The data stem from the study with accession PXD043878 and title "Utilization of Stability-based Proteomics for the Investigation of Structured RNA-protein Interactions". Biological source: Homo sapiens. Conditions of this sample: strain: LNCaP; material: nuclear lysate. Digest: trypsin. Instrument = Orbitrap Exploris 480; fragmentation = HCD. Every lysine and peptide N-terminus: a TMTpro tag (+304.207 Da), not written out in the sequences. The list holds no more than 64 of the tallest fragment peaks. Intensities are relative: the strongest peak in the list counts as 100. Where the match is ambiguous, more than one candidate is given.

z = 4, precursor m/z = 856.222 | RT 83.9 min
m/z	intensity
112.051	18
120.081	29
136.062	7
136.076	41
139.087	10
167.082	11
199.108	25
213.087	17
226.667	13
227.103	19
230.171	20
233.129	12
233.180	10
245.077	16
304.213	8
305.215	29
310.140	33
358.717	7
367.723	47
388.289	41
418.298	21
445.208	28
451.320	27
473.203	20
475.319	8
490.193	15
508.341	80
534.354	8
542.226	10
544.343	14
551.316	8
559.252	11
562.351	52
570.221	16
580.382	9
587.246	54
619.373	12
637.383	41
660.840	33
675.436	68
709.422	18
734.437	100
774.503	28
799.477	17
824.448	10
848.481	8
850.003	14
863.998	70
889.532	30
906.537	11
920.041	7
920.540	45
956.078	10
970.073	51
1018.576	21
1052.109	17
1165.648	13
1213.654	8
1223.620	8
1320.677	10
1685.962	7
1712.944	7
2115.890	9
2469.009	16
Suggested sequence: LGSLVDEFKELVYPPDYNPEGK
ID confidence: near certain
Other candidates: none in contention
Mods: only the fixed ones | Formula: C140[13C]21H248N28[15N]6O46 | Calculated monoisotopic mass: 3420.8639 Da | Intensity explained: 78% | Cleavages seen: 19 of 21 | Neutral mass: 3420.859 Da
Annotated peaks:
451.32	y1
508.34	y2
637.38	y3
734.44	y4
367.72	y4²⁺
848.48	y5
1223.62	y8
1320.68	y9
660.84	y9²⁺
418.30	b1
475.32	b2
562.35	b3
675.44	b4
774.50	b5
889.53	b6
1018.58	b7
1165.65	b8
799.48	b9²⁺
864.00	b10²⁺
920.54	b11²⁺
970.07	b12²⁺
619.37	y3-H2O
358.72	y4-H2O²⁺
544.34	b3-H2O
534.35	a3
199.11	PE-CO internal
213.09	PD internal
227.10	PE internal
245.08	DE internal
310.14	PPD internal
473.20	YPPD internal
490.19	PDYN internal
580.38	FK internal
587.25	PPDYN internal
709.42	EFK internal
824.45	DEFK internal
120.08	imm. F
136.08	imm. Y
305.22	tag ion